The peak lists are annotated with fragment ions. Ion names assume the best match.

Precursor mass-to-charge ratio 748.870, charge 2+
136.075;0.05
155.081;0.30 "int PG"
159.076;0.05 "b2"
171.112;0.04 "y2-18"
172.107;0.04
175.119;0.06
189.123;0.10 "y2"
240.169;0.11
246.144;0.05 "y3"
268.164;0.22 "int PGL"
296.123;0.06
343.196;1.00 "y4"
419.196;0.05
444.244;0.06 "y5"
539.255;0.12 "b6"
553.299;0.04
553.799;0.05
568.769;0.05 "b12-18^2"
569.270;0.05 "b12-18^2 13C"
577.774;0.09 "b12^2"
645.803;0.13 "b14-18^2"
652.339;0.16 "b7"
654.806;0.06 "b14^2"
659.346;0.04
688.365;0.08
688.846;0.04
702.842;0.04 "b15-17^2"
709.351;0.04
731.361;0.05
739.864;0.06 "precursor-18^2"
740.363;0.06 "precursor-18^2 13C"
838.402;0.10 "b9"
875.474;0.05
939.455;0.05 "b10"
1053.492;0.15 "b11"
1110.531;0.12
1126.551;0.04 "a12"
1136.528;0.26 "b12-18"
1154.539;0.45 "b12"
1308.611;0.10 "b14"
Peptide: ASATAHIGETNTPGLG
P(correct): 0.99
Other candidates: n/a
Modified residues: none; Elemental formula: C62H101N19O24; Theoretical neutral mass: 1495.7267 Da; Explained intensity: 81%; Cleavages seen: 9 of 15; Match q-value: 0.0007; Neutral mass: 1495.725 Da; Cleavage: one end was not made by the enzyme; Order taken from the database: A1-S2, A3-H6, G8-E9, L15-G16

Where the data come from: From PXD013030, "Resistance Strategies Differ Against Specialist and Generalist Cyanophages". Sample conditions: organism: Synechococcus; treatment: cyanophage infection. Enzyme used for proteolysis: trypsin. Instrument = Q Exactive; fragmentation = HCD.